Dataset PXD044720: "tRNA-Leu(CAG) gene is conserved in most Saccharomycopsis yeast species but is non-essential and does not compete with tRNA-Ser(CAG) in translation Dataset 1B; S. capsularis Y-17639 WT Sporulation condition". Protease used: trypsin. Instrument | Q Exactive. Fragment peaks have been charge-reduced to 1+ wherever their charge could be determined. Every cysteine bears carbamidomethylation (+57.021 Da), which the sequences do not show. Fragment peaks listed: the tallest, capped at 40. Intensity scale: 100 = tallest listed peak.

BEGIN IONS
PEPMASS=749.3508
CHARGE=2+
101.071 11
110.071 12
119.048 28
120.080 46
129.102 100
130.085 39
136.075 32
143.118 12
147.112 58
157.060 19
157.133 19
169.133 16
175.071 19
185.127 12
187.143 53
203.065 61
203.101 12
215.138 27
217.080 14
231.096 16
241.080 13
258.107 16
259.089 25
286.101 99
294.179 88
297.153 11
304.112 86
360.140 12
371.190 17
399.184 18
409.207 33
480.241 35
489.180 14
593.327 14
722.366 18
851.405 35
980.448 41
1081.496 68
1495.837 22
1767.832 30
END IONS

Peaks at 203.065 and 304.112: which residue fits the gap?
The residue matching the gap of 101.047 is threonine (T), residue mass 101.048.

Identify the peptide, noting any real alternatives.
SDTLTEEEIADFK
Posterior probability: 0.99

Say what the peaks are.
120.080 (immonium F) | 129.102 (y1-H2O) | 130.085 (y1-NH3) | 147.112 (y1) | 157.133 (int. IA-CO) | 175.071 (a2) | 185.127 (int. IA) | 187.143 (int. TL-CO) | 203.065 (b2) | 203.101 (int. TE-CO) | 215.138 (int. TL) | 217.080 (int. DT) | 231.096 (int. TE) | 241.080 (int. EE-H2O) | 259.089 (int. EE) | 286.101 (b3-H2O) | 294.179 (y2) | 304.112 (b3) | 360.140 (int. TEE) | 399.184 (b4-H2O) | 409.207 (y3) | 480.241 (y4) | 489.180 (int. TEEE) | 593.327 (y5) | 722.366 (y6) | 851.405 (y7) | 980.448 (y8) | 1081.496 (y9)